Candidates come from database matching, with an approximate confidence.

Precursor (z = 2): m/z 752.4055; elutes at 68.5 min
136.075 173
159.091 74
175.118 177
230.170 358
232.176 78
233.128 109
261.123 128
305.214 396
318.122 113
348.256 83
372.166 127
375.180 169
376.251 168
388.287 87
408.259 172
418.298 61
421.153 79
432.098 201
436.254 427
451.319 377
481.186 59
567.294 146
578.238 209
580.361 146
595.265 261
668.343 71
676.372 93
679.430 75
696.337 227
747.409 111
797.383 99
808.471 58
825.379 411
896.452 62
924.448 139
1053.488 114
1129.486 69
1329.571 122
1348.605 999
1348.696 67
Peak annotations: y1 +K[TMTpro] at 451.319, y2 +E at 580.361, y3 +V at 679.430, y4 +E at 808.471, b1 +[TMTpro]-M at 436.254, b2 +M at 567.294, b3 +E at 696.337, b4 +E at 825.379, b5 +V at 924.448, b6 +E at 1053.488, a1 at 408.259, a3 at 668.343, a4 at 797.383, a5 at 896.452, intact tag at 305.214
Rank 1: [TMTpro]-MMEEVEK[TMTpro]
Confidence in the match: 99%
Molecular formula: C52[13C]14H112N10[15N]4O20S2 | Monoisotopic mass: 1502.7970 Da | Cleavages seen: 6 of 6 | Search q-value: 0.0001 | Protein's organism: Mus musculus | Observed mass: 1502.796 Da
Likely interfering peptide: [TMTpro]-AWNAYPYC[Carbamidomethyl]R (2+, m/z 752.87): y1 at 175.118, y4 at 595.265, b3 at 676.372, b4 at 747.409, y8 at 1129.486

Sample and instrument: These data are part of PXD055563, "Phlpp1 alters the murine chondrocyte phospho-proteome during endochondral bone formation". The sample originates from Mus musculus. Sample details: material: chondrocytes; extract: total protein (unenriched); fraction: 10. Digestion enzyme: trypsin. Acquired on Orbitrap Fusion Lumos.